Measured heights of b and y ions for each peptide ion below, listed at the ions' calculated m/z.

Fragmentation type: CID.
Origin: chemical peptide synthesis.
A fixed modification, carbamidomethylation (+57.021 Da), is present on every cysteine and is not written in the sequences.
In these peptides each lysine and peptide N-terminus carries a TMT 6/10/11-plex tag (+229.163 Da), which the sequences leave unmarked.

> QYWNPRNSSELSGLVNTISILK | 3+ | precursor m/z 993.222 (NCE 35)
- 358.229: 10 "b1"
- 376.276: 33 "y1"
- 489.360: 43 "y2"
- 521.292: 9 "b2"
- 537.788: 3 "b6 2+"
- 594.809: 3 "b7 2+"
- 602.444: 18 "y3"
- 615.405: 2 "y9 2+"
- 638.325: 4 "b8 2+"
- 643.916: 4 "y10 2+"
- 681.841: 5 "b9 2+"
- 687.432: 2 "y11 2+"
- 689.476: 78 "y4"
- 707.371: 13 "b3"
- 743.974: 2 "y12 2+"
- 746.363: 38 "b10 2+"
- 802.560: 43 "y5"
- 808.495: 2 "y13 2+"
- 821.414: 31 "b4"
- 846.421: 25 "b12 2+"
- 852.011: 4 "y14 2+"
- 874.931: 69 "b13 2+"
- 895.527: 3 "y15 2+"
- 903.608: 28 "y6"
- 918.467: 26 "b5"
- 931.473: 100 "b14 2+"
- 952.549: 19 "y16 2+"
- 981.008: 21 "b15 2+"
- 1017.651: 45 "y7"
- 1030.599: 7 "y17 2+"
- 1038.029: 69 "b16 2+"
- 1074.568: 10 "b6"
- 1079.126: 39 "y18 2+"
- 1088.553: 56 "b17 2+"
- 1116.719: 24 "y8"
- 1136.147: 17 "y19 2+"
- 1145.095: 23 "b18 2+"
- 1188.611: 38 "b7"
- 1229.803: 20 "y9"
- 1245.153: 9 "b20 2+"
- 1275.643: 2 "b8"
- 1286.824: 9 "y10"
- 1301.695: 35 "b21 2+"
- 1310.719: 33 "y21 2+"
- 1362.675: 3 "b9"
- 1373.857: 7 "y11"
- 1486.941: 6 "y12"
- 1491.718: 5 "b10"
- 1604.802: 4 "b11"
- 1691.834: 2 "b12"
- 1703.015: 1 "y14"
- 1748.855: 2 "b13"
- 1861.939: 3 "b14"
- 1961.008: 2 "b15"

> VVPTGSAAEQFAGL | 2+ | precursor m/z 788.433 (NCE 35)
- 329.239: 28 "b1"
- 407.229: 8 "y4"
- 428.307: 100 "b2"
- 535.287: 10 "y5"
- 626.407: 8 "b4"
- 664.330: 15 "y6"
- 683.429: 5 "b5"
- 735.367: 12 "y7"
- 770.461: 35 "b6"
- 806.404: 5 "y8"
- 841.498: 20 "b7"
- 912.535: 28 "b8"
- 950.458: 8 "y10"
- 1041.578: 28 "b9"
- 1148.558: 68 "y12"
- 1169.636: 30 "b10"
- 1247.627: 20 "y13"
- 1316.705: 5 "b11"

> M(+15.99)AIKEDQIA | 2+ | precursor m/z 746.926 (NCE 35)
- 377.206: 2 "b1"
- 448.243: 2 "b2"
- 459.796: 3 "b4 2+"
- 524.317: 7 "b5 2+"
- 561.327: 4 "b3"
- 581.831: 100 "b6 2+"
- 645.860: 30 "b7 2+"
- 702.402: 56 "b8 2+"
- 932.525: 5 "y6"
- 1045.609: 3 "y7"
- 1116.646: 7 "y8"
- 1162.654: 2 "b6"

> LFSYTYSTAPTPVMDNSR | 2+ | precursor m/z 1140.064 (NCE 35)
- 343.254: 8 "b1"
- 376.194: 23 "y3"
- 490.323: 17 "b2"
- 491.221: 8 "y4"
- 577.355: 14 "b3"
- 622.261: 7 "y5"
- 721.330: 2 "y6"
- 740.418: 17 "b4"
- 818.383: 29 "y7"
- 841.466: 27 "b5"
- 851.891: 10 "y15 2+"
- 919.430: 4 "y8"
- 968.941: 1 "y17 2+"
- 1004.529: 21 "b6"
- 1016.483: 79 "y9"
- 1087.520: 28 "y10"
- 1091.561: 100 "b7"
- 1188.568: 16 "y11"
- 1192.609: 14 "b8"
- 1263.646: 28 "b9"
- 1275.600: 35 "y12"
- 1360.699: 1 "b10"
- 1438.663: 22 "y13"
- 1461.746: 11 "b11"
- 1539.711: 20 "y14"
- 1558.799: 2 "b12"
- 1657.867: 4 "b13"
- 1702.774: 8 "y15"
- 1788.908: 2 "b14"
- 1789.806: 11 "y16"
- 1903.935: 8 "b15"
- 1936.875: 12 "y17"

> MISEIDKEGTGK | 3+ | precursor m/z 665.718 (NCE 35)
- 217.152: 1 "y2 2+"
- 361.211: 9 "b1"
- 376.276: 2 "y1"
- 433.297: 4 "y2"
- 474.295: 7 "b2"
- 534.345: 3 "y3"
- 539.337: 100 "y6 2+"
- 561.327: 3 "b3"
- 591.366: 14 "y4"
- 596.851: 3 "y7 2+"
- 690.369: 7 "b4"
- 702.894: 15 "b8 2+"
- 717.914: 2 "y9 2+"
- 720.409: 3 "y5"
- 731.405: 11 "b9 2+"
- 761.430: 12 "y10 2+"
- 781.929: 2 "b10 2+"
- 803.453: 3 "b5"
- 810.439: 1 "b11 2+"
- 918.480: 39 "b6"
- 1077.667: 45 "y6"
- 1192.694: 23 "y7"

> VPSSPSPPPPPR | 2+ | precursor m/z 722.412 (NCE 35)
- 329.239: 30 "b1"
- 330.695: 4 "y6 2+"
- 466.277: 3 "y4"
- 513.323: 1 "b3"
- 558.296: 2 "y11 2+"
- 563.330: 2 "y5"
- 600.355: 6 "b4"
- 660.383: 9 "y6"
- 747.415: 1 "y7"
- 784.440: 8 "b6"
- 844.468: 11 "y8"
- 931.500: 3 "y9"
- 1018.532: 2 "y10"
- 1115.584: 100 "y11"